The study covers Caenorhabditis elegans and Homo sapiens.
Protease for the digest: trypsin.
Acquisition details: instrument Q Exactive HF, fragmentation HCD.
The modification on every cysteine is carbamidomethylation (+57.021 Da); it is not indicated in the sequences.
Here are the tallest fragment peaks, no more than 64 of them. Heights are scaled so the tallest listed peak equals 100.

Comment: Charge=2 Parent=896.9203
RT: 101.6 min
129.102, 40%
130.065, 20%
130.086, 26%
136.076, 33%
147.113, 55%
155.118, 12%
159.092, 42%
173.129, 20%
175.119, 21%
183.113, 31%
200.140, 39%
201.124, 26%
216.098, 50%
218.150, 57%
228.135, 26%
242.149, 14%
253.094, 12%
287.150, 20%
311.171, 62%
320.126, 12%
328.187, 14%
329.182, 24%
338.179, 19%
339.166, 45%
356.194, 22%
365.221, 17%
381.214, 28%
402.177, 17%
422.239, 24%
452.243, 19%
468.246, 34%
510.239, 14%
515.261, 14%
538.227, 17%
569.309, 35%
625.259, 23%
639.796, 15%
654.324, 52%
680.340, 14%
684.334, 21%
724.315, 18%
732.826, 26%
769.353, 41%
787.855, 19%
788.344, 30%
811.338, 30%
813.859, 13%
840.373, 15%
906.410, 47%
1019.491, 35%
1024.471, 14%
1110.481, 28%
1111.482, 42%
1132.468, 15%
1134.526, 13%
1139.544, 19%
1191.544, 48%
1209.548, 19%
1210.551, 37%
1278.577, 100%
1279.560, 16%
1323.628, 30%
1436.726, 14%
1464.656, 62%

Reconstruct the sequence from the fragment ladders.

The neutral mass of the precursor (m/z 896.9203, 2+) is 1791.826 Da.

Beginning at water plus a proton (19.018), read the y ions from the C-terminus:
y1 147.113: +128.095 = K
y2 218.150: +71.037 = A
y3 381.214: +163.064 = Y
y4 468.246: +87.032 = S
y5 654.324: +186.078 = W
y6 769.353: +115.029 = D
y7 906.410: +137.057 = H
y8 1019.491: +113.081 = L/I
y9 1134.526: +115.035 = D
y10 1191.544: +57.018 = G
y11 1278.577: +87.033 = S
y12 1464.656: +186.079 = W
Interval from the last y ion to the full peptide (MH+): 328.18 = a stretch of undetermined residues

b ions in order from the N-terminus, measured from a proton (1.007):
b2 201.124: +200.117 = a gap that could be L/I + S, or T + V
b3 329.182: +128.058 = Q
b4 515.261: +186.079 = W

Sequence with mass gaps: {200.117}QWSGDLHDWSYAK. L = Leu or Ile.

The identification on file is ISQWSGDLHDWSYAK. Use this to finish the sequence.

200.117: IS, 200.116 by calculation
Calculated mass 1791.822 Da; observed 1791.826 Da.

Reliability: 0.99
Fragment ions:
y11: 1278.58
b3-H2O: 311.17
y12: 1464.66
y2: 218.15
y1: 147.11
y5: 654.32
internal-SQ: 216.10
y10: 1191.54
y7: 906.41
immonium W: 159.09
y6: 769.35
y1-H2O: 129.10
y2-H2O: 200.14
y8: 1019.49
y4: 468.25
immonium Y: 136.08
b2-H2O: 183.11
b13 2+: 788.34
y3: 381.21
y12 2+: 732.83
y1-NH3: 130.09
b2: 201.12
b3: 329.18
a2: 173.13
y13-H2O 2+: 787.86
y12-NH3 2+: 724.32
internal-SQW: 402.18
y11 2+: 639.80
y14 2+: 840.37
b4: 515.26
y9: 1134.53
internal-HD: 253.09